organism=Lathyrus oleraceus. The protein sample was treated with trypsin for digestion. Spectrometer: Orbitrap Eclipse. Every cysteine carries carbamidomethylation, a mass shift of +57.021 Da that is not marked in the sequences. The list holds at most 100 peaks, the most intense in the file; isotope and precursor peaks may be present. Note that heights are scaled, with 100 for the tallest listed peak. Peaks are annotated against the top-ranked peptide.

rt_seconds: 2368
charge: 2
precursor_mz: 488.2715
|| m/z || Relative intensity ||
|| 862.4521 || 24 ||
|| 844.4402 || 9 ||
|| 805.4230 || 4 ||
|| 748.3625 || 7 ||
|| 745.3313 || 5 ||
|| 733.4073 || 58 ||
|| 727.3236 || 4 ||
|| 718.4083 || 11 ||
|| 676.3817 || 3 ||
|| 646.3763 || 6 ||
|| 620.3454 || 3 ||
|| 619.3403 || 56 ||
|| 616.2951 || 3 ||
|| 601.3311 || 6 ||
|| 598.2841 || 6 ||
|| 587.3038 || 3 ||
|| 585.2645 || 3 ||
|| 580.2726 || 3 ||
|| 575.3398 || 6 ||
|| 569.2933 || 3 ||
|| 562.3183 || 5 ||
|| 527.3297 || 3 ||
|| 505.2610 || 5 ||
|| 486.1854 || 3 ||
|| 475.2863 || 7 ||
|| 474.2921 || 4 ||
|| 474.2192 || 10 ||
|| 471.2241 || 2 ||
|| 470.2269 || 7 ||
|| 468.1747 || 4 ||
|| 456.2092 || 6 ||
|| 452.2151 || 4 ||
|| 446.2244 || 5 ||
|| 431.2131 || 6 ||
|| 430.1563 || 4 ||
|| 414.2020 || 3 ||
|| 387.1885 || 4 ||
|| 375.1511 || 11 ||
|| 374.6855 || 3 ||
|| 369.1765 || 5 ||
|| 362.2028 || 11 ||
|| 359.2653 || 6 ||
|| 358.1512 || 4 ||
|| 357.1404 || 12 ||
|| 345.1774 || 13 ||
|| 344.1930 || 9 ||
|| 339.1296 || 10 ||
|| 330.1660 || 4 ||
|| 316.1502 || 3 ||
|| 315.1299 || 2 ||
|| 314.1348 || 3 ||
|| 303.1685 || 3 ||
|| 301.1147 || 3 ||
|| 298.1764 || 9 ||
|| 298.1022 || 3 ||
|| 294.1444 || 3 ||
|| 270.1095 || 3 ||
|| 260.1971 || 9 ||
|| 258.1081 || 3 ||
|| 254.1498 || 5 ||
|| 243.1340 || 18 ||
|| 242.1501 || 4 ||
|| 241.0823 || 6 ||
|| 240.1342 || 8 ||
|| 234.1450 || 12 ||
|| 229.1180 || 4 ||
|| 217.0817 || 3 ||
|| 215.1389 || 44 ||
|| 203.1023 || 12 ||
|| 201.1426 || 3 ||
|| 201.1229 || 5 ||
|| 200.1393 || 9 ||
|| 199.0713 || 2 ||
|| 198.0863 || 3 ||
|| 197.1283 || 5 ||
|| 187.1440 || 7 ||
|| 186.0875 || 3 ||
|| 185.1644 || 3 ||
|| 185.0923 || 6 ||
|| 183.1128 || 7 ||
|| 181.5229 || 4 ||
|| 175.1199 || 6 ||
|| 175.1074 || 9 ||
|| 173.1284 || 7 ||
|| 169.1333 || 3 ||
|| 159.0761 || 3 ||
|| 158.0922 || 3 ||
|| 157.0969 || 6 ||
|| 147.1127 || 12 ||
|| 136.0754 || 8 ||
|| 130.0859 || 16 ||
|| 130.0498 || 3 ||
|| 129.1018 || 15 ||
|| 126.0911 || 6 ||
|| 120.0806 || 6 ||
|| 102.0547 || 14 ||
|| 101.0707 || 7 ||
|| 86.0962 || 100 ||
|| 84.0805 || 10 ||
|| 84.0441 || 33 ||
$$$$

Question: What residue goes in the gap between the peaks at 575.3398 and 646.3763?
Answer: A difference of 71.0365 is observed; it matches alanine (A), residue mass 71.0371.

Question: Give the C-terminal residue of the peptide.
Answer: Lysine (K).

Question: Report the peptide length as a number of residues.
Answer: 9 residues long.

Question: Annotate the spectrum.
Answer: 147.1127 y1+ | 260.1971 y2+ | 359.2653 y3+ | 474.2921 y4+ | 575.3398 y5+ | 646.3763 y6+ | 733.4073 y7+ | 862.4521 y8+ | 243.1340 b2+ | 330.1660 b3+ | 129.1018 y1-H2O+ | 130.0859 y1-NH3+ | 844.4402 y8-H2O+ | 215.1389 a2+ | 316.1502 int. TDV | 375.1511 int. SATD | 387.1885 int. ATDV | 84.0441 immonium E-H2O | 84.0805 immonium K-NH3 | 86.0962 immonium L/I | 102.0547 immonium E

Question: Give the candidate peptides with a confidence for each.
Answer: IESATDVLK (prob. 99%)
Probably mixed in: TTIDGQEVGSIQSK, 3+, precursor 488.25. Ions: 203.1023 b2+ | 234.1450 y2+ | 362.2028 y3+ | 431.2131 b4+ | 475.2863 y4+ | 562.3183 y5+ | 616.2951 b6+ | 619.3403 y6+ | 718.4083 y7+ | 745.3313 b7+